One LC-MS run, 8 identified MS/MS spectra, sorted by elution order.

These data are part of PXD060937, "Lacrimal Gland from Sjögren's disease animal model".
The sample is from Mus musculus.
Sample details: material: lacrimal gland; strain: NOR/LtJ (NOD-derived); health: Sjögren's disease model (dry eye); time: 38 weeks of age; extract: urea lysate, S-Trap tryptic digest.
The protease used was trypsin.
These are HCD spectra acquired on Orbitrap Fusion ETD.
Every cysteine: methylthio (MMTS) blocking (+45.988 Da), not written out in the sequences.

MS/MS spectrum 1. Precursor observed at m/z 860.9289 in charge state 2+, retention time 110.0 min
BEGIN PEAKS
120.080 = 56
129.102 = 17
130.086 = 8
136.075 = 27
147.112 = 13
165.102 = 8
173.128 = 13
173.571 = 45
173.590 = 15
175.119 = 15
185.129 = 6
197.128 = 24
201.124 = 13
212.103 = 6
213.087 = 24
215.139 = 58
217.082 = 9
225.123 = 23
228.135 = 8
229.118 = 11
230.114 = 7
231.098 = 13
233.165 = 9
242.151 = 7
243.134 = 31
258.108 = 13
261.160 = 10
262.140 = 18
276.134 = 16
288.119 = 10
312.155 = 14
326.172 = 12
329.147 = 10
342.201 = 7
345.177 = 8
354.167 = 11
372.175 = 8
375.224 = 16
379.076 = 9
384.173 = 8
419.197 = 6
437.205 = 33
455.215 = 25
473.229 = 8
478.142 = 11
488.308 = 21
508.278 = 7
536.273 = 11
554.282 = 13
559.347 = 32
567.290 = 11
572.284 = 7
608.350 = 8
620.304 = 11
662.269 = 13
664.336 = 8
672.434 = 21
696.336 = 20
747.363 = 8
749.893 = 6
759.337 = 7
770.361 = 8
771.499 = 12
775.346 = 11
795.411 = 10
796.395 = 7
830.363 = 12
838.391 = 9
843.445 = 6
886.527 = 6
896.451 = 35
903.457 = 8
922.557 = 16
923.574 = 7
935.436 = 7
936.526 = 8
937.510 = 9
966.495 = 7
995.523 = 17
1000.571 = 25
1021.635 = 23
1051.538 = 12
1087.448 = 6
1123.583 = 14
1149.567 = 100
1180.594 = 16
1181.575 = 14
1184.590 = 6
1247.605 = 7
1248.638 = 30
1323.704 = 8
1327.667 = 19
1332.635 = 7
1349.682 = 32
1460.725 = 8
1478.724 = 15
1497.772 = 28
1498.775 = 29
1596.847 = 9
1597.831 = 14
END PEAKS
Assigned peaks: 147.11 -> y(1) +K; 262.14 -> y(2) +D; 375.22 -> y(3) +L; 488.31 -> y(4) +L; 559.35 -> y(5) +A; 672.43 -> y(6) +L; 771.50 -> y(7) +V; 886.53 -> y(8) +D; 1000.57 -> y(9) +N; 1149.57 -> y(10) +C; 1248.64 -> y(11) +V; 1349.68 -> y(12) +T; 1478.72 -> y(13) +E; 243.13 -> b(2) +EL; 372.18 -> b(3) +E; 473.23 -> b(4) +T; 129.10 -> y(1)-18; 130.09 -> y(1)-17; 1460.73 -> y(13)-18; 225.12 -> b(2)-18; 354.17 -> b(3)-18; 455.22 -> b(4)-18; 554.28 -> b(5)-18; 215.14 -> a(2); 329.15 -> int NDV; 342.20 -> int LLD; 379.08 -> int CND; 478.14 -> int VCND
Candidate sequences: {"ELETVCNDVLALLDK": 0.99}
Modifications: only the fixed ones | Error: +0.5 ppm | Cleavages seen: 13 of 14

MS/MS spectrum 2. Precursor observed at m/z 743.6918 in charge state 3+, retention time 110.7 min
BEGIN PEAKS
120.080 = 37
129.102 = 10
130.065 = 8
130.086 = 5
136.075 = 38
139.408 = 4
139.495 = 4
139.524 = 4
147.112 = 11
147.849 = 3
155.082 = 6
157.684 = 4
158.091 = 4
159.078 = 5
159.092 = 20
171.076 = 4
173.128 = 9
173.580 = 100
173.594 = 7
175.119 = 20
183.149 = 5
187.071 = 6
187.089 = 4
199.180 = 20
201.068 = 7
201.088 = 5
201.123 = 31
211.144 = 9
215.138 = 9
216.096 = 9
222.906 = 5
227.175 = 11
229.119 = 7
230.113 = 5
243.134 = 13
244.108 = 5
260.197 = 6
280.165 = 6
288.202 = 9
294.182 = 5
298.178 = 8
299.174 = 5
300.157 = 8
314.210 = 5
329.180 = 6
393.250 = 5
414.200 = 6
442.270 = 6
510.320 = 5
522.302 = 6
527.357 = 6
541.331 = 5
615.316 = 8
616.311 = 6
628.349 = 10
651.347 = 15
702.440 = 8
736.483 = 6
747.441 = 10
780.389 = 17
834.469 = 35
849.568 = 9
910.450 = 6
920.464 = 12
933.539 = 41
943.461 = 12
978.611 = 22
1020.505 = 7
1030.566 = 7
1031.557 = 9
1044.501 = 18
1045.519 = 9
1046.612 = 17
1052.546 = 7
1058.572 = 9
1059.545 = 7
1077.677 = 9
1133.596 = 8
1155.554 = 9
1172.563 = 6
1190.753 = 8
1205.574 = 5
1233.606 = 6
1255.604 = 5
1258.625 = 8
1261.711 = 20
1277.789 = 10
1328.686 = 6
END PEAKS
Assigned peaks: 175.12 -> y(1) +R; 522.30 -> y(4) +ALY; 651.35 -> y(5) +E; 780.39 -> y(6) +E; 943.46 -> y(7) +Y; 1044.50 -> y(8) +T; 1172.56 -> y(9) +Q; 244.11 -> b(2) +GW; 158.09 -> y(1)-17; 1255.60 -> y(10)-18; 136.08 -> Y immonium; 159.09 -> W immonium
Candidate sequences: {"GWGDQLIWTQTYEEALYR": 0.90}
Modifications: none | Error: -0.1 ppm | Cleavages seen: 8 of 17

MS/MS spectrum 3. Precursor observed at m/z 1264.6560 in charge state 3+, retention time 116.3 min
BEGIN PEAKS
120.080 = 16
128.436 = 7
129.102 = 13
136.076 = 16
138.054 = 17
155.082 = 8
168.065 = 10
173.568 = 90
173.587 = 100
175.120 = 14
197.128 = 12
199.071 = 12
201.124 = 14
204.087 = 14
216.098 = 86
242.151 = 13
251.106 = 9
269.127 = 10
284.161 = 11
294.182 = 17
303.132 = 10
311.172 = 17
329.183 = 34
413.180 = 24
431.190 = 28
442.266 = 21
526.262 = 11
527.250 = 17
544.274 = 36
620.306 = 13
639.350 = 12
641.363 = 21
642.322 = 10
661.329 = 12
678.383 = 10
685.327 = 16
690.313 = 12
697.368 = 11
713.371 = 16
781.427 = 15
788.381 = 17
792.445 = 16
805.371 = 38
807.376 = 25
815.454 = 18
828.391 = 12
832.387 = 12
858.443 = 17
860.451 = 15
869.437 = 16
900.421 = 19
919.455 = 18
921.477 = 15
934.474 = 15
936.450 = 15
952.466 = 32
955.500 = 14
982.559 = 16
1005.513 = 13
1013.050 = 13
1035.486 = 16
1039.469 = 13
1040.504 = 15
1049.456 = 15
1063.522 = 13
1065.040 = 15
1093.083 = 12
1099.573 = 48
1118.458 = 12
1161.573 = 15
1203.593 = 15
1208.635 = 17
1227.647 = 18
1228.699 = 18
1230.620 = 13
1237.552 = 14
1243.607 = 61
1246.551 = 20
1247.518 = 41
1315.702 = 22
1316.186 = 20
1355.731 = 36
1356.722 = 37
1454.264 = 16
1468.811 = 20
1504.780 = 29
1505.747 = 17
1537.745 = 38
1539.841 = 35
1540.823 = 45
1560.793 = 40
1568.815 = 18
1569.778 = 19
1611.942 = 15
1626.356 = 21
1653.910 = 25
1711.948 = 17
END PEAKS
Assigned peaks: 294.18 -> y(2) +FK; 641.36 -> y(5) +SLF; 1099.57 -> y(9); 1355.73 -> y(12) +GAK; 678.38 -> y(12)^2+; 1468.81 -> y(13) +I; 216.10 -> b(2) +SQ; 303.13 -> b(3) +S; 431.19 -> b(4) +Q; 544.27 -> b(5) +I; 129.10 -> y(1)-18; 199.07 -> b(2)-17; 413.18 -> b(4)-18; 526.26 -> b(5)-18; 527.25 -> b(5)-17; 639.35 -> b(6)-18; 869.44 -> b(8)-17; 242.15 -> int IGA; 311.17 -> int SQI-18; 329.18 -> int SQI; 442.27 -> int SQIL; 120.08 -> F immonium; 136.08 -> Y immonium
Candidate sequences: {"SQSQILQTNYVDYLDELALEIGAKPDFVSLFFK": 0.90}
Modifications: none | Error: +3.1 ppm | Cleavages seen: 9 of 32

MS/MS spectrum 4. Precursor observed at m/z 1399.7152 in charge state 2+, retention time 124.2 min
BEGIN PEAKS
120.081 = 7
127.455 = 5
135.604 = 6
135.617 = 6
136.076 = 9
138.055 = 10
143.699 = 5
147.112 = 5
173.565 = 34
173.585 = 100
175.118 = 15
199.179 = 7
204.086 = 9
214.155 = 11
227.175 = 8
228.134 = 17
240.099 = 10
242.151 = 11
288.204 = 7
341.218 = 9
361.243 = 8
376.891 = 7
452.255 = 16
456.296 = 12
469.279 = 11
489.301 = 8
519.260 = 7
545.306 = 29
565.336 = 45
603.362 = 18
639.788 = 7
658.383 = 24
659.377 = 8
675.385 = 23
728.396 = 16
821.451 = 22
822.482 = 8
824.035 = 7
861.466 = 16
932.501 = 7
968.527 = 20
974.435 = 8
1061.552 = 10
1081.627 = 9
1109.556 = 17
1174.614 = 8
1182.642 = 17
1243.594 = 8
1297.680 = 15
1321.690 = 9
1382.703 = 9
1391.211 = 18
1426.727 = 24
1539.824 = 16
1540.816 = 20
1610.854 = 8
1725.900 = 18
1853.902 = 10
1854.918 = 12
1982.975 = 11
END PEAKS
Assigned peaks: 175.12 -> y(1) +R; 288.20 -> y(2) +L; 545.31 -> y(5) +GEA; 658.38 -> y(6) +L; 821.45 -> y(7) +Y; 968.53 -> y(8) +F; 1182.64 -> y(10) +TI; 1297.68 -> y(11) +D; 1426.73 -> y(12) +E; 1539.82 -> y(13) +I; 1610.85 -> y(14) +A; 1853.90 -> y(16) +EN; 1982.98 -> y(17) +E; 242.15 -> b(2) +QI; 469.28 -> b(4) +LN; 452.26 -> b(4)-17; 565.34 -> b(5)-17; 728.40 -> b(6)-17; 214.16 -> a(2); 1391.21 -> parent-17^2+; 199.18 -> int IL-28; 227.18 -> int IL; 228.13 -> int LN; 341.22 -> int ILN; 120.08 -> F immonium; 136.08 -> Y immonium; 1540.82 -> y(13) isotope; 1854.92 -> y(16) isotope
Candidate sequences: {"QILNLYAEENAIEDTIFYLGEALR": 0.99}
Modifications: none | Error: -0.6 ppm | Cleavages seen: 15 of 23

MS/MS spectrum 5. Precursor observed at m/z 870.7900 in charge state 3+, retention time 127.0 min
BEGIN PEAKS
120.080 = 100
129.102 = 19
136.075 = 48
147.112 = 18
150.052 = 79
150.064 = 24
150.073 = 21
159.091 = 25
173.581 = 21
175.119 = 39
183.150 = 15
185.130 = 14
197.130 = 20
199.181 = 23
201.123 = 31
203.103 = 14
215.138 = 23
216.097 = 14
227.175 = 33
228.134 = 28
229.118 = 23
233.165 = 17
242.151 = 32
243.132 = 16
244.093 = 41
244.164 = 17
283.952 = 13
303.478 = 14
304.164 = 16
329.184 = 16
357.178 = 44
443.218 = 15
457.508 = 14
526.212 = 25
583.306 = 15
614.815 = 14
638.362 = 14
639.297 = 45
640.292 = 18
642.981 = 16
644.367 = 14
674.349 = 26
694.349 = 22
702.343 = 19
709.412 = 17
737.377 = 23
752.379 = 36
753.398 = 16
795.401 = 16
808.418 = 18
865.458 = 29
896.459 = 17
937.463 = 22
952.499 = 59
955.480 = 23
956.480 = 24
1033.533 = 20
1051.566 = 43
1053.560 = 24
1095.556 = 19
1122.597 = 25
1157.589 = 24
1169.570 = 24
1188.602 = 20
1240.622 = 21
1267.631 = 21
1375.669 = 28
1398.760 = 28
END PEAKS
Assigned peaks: 175.12 -> y(1) +R; 526.21 -> y(4) +TTC; 639.30 -> y(5) +L; 752.38 -> y(6) +L; 865.46 -> y(7) +L; 952.50 -> y(8) +S; 1051.57 -> y(9) +V; 1122.60 -> y(10) +A; 674.35 -> b(7); 1375.67 -> b(14); 1157.59 -> b(12)-18; 129.10 -> a(2); 583.31 -> int PGVLTD; 136.08 -> Y immonium
Candidate sequences: {"VGYTPGVLTDATAELAVSLLLTTCR": 0.90}
Modifications: only the fixed ones | Error: +1.4 ppm | Cleavages seen: 10 of 24

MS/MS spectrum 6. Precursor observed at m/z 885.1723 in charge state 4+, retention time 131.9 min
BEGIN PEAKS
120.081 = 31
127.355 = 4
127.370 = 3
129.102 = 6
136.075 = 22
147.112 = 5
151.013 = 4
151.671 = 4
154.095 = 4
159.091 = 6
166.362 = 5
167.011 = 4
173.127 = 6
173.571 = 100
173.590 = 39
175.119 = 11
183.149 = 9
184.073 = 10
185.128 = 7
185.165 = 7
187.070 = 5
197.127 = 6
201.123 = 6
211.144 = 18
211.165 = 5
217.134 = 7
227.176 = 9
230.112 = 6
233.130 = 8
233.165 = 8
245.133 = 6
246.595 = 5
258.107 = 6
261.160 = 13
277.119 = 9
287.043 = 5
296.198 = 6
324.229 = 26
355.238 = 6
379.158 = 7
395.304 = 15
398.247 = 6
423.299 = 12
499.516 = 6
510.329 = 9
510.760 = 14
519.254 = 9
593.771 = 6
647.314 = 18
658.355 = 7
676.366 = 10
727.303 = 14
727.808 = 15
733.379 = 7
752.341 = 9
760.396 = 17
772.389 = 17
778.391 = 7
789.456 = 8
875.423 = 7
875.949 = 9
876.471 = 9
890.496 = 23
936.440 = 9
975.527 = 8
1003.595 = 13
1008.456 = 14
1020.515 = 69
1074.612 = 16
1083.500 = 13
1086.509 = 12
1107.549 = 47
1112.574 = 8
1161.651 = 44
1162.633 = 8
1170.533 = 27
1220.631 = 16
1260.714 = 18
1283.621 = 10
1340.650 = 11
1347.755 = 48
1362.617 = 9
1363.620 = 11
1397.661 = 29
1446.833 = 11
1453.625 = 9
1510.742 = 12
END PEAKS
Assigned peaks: 175.12 -> y(1) +R; 519.25 -> y(5); 647.31 -> y(6) +Q; 760.40 -> y(7) +L; 1020.52 -> y(9) +PY; 510.76 -> y(9)^2+; 1107.55 -> y(10) +S; 1220.63 -> y(11) +L; 230.11 -> b(2) +TQ; 1008.46 -> b(8); 1453.63 -> b(12); 658.36 -> y(12)-18^2+; 258.11 -> int GEA; 355.24 -> int QLL; 120.08 -> F immonium; 136.08 -> Y immonium
Candidate sequences: {"TQNYMQELMENAVFTFEQLLSPYLQGEASR": 0.90}
Modifications: none | Error: +0.3 ppm | Cleavages seen: 10 of 29

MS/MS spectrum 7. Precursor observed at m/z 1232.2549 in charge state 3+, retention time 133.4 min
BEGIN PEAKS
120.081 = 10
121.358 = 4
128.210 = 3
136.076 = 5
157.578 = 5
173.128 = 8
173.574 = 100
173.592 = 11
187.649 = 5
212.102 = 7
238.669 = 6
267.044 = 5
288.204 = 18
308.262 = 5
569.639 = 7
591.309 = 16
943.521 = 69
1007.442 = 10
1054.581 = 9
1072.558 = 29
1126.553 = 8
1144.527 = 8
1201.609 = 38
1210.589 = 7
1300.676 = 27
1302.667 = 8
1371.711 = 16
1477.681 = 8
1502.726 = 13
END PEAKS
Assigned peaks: 288.20 -> y(2) +IR; 591.31 -> y(5) +TSD; 943.52 -> y(9); 1072.56 -> y(10) +E; 1201.61 -> y(11) +E; 1300.68 -> y(12) +V; 1371.71 -> y(13) +A; 1007.44 -> b(9); 173.13 -> a(2); 120.08 -> F immonium
Candidate sequences: {"TVCTDITNLMFNFLASDFLMAVEEPAAITSDIR": 0.90}
Modifications: only the fixed ones | Error: -0.3 ppm | Cleavages seen: 8 of 32

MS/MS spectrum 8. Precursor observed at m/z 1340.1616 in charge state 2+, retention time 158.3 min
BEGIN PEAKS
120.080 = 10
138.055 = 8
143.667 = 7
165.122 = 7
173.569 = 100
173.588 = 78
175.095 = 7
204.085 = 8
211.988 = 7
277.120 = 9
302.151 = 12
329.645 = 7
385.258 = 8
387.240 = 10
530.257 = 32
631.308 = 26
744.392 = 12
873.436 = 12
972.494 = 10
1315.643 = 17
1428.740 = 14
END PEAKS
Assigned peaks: 530.26 -> y(5); 631.31 -> y(6) +T; 744.39 -> y(7) +I; 873.44 -> y(8) +E; 972.49 -> y(9) +V; 1315.64 -> y(12) +DID; 1428.74 -> y(13) +L; 302.15 -> b(3) +MGL; 120.08 -> F immonium
Candidate sequences: {"MGLIFEVAEGGFLDIDVEITGPDNK": 0.90}
Modifications: none | Error: -2.3 ppm | Cleavages seen: 8 of 24